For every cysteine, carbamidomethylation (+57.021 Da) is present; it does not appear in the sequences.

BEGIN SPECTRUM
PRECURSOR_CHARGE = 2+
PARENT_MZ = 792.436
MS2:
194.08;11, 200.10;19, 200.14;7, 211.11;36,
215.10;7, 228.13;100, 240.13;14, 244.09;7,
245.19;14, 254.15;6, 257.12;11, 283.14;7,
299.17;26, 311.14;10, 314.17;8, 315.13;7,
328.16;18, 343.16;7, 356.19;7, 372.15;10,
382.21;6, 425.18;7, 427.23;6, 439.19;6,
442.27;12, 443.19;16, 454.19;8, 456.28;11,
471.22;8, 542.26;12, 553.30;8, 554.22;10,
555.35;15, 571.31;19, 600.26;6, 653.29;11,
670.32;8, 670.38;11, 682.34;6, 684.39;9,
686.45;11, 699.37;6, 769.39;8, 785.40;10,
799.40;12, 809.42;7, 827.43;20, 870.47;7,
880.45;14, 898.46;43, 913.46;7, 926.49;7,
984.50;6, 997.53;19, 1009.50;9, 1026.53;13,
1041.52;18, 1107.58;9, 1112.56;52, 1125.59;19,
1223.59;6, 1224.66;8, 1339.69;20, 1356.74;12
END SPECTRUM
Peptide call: VQAGAQDVEKVVDIL
Reliability: confident
Bond coverage: 11 of 14; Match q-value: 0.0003; Species: Caenorhabditis elegans; Measured neutral mass: 1582.857 Da; Stretches of unproven order: V1-Q2, Q6-D7
Annotation: 245.19 y2, 686.45 y6, 1356.74 y13, 228.13 b2, 299.17 b3, 356.19 b4, 427.23 b5, 670.32 b7, 769.39 b8, 1026.53 b10, 1125.59 b11, 1224.66 b12, 1339.69 b13, 211.11 b2-NH3, 653.29 b7-NH3, 1009.50 b10-NH3, 1107.58 b11-H2O, 200.14 a2, 200.10 AGA internal, 257.12 QAG internal, 314.17 VVD internal, 315.13 AQD internal, 328.16 QAGA internal, 343.16 QDV internal, 372.15 GAQD internal, 442.27 KVVD internal, 456.28 VEKV internal

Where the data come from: The sample under study is from Caenorhabditis elegans. Recorded for this sample: strain: syp-4::ha(ie29); gfp::cosa-1(meIs8); genotype: HA-tagged SYP-4, GFP-tagged COSA-1; material: meiotic nuclei from germline; time: young adult (48 hours after L1); medium: peptone-enriched nematode growth medium with E. coli OP50; treatment: bait: anti-HA antibody (SYP-4::HA); extract: anti-HA immunoprecipitation, in-gel digestion. Digestion was done with chymotrypsin.